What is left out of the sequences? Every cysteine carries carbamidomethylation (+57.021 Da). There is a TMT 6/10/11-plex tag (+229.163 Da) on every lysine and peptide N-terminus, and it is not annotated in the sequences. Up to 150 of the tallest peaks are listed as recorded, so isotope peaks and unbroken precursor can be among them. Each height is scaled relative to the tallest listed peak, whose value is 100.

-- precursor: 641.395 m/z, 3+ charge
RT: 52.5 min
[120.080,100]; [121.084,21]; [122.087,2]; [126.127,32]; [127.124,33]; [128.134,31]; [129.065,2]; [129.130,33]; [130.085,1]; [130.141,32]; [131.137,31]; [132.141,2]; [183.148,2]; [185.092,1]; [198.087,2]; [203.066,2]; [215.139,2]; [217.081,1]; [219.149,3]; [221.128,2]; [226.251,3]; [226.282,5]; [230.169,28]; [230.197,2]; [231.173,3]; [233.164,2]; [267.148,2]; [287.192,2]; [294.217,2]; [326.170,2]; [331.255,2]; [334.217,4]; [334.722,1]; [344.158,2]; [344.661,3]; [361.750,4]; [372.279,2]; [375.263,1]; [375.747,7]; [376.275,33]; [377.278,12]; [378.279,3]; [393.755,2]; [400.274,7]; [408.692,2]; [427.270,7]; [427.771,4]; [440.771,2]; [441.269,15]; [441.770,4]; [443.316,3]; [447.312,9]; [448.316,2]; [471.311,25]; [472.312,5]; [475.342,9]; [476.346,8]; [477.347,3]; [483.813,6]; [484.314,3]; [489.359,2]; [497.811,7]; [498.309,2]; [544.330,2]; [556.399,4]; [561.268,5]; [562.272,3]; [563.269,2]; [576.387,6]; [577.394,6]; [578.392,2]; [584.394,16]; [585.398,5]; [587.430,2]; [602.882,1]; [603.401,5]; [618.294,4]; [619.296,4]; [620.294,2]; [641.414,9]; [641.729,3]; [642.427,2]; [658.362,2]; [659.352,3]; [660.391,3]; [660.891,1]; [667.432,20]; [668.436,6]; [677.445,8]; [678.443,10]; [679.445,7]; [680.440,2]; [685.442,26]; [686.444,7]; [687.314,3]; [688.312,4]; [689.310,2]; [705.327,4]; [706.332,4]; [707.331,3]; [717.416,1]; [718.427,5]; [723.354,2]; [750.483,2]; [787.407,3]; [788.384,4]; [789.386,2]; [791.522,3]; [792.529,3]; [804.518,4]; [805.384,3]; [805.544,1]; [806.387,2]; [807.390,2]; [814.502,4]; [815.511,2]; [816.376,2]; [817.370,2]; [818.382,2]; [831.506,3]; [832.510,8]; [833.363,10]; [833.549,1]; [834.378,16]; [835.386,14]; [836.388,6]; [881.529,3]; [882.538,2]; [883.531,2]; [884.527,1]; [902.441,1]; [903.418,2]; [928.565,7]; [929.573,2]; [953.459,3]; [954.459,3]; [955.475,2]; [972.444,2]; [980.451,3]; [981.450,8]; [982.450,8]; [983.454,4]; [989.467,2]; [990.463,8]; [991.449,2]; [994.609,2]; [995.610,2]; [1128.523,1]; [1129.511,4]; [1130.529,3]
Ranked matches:
  KYMLPLDNLK - confident, 99%
Modified residues: only the fixed ones | Intensity explained: 37% | Observed mass: 1921.163 Da | Order not shown by the fragments: none
Fragment ions:
376.275 → y1+
129.130 → reporter ion
127.124 → reporter ion
126.127 → reporter ion
130.141 → reporter ion
128.134 → reporter ion
131.137 → reporter ion
230.169 → intact tag
441.269 → b3++
377.278 → y1+ 13C
375.747 → b2++
928.565 → y6+
497.811 → b4++
603.401 → y3+
718.427 → y4+
441.770 → b3++ 13C
231.173 → intact tag 13C
660.391 → b7++
831.506 → y5+
881.529 → b3+
378.279 → y1+ 13C2
489.359 → y2+
929.573 → y6+ 13C
294.217 → b1++
498.309 → b4++ 13C
587.430 → b1+
994.609 → b4+
132.141 → reporter ion 13C
882.538 → b3+ 13C
750.483 → b2+
995.610 → b4+ 13C
717.416 → b8++
602.882 → b6++
660.891 → b7++ 13C

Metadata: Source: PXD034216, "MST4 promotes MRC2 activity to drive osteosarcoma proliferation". The sample was taken from Homo sapiens. Experimental condition: strain: SaOS-2; material: osteosarcoma cells; tmt mix: MST4 overexpression and empty vector control, three replicates each. The digesting enzyme was trypsin. Spectra were acquired by HCD fragmentation; the instrument was Orbitrap Fusion.